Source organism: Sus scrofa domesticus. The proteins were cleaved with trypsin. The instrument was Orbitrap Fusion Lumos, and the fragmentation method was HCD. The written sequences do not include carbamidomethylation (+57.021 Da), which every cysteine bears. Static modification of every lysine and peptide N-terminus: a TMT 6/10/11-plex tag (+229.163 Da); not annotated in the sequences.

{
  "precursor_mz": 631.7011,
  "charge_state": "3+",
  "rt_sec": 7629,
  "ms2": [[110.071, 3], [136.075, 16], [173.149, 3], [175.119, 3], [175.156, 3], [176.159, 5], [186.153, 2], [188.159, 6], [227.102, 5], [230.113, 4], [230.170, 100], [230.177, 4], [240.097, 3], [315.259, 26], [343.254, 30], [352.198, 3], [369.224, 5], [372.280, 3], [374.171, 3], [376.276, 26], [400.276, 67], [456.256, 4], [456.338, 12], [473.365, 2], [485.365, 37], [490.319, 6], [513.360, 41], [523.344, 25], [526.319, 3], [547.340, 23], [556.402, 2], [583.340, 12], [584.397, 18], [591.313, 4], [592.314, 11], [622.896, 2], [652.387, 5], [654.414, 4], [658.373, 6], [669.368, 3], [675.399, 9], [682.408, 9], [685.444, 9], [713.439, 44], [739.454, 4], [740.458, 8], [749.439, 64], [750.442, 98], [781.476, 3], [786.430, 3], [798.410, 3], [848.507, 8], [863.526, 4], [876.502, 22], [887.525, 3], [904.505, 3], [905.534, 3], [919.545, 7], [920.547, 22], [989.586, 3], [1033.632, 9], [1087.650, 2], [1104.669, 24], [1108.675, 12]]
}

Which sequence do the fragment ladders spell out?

A precursor at m/z 631.7011 with charge 3+ means a neutral mass of 1892.081 Da.

y ladder, read from the C-terminal end, beginning with water plus a proton (19.018):
y1 376.276: +357.258 = K(+229.16)
y2 490.319: +114.043 = N
y3 547.340: +57.021 = G
y4 675.399: +128.059 = Q
y6 904.505: +229.106 = possibly Q + T (order not shown)
Subtracting the last y ion from MH+: 988.58 = a gap (residues unknown)

b-ion series, N-terminus onward, starting at 1.007 (a proton):
b1 343.254: +342.247 = L/I with the terminal +229.16
b2 456.338: +113.084 = L/I
b3 584.397: +128.059 = Q
b4 713.439: +129.042 = E
b5 876.502: +163.063 = Y
b6 989.586: +113.084 = L/I

Combined: LLQEYL(229.106 Da)QGNK. These steps give only the mass of each gap. L is written for L/I.

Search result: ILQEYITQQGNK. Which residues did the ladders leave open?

229.106 = TQ (calculated 229.106)
The whole peptide comes to 1892.077 Da, against 1892.081 measured.

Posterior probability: 99%
What each peak is: cleaved tag = 230.170, b4 = 713.439, b1 = 343.254, y1 = 376.276, a1 = 315.259, y3 = 547.340, b5 = 876.502, b3 = 584.397, immonium Y = 136.075, b2 = 456.338, y4 = 675.399, a4 = 685.444, a5 = 848.507, y4-NH3 = 658.373, y2 = 490.319, b6 = 989.586, y6 = 904.505, y5-NH3 = 786.430, a3 = 556.402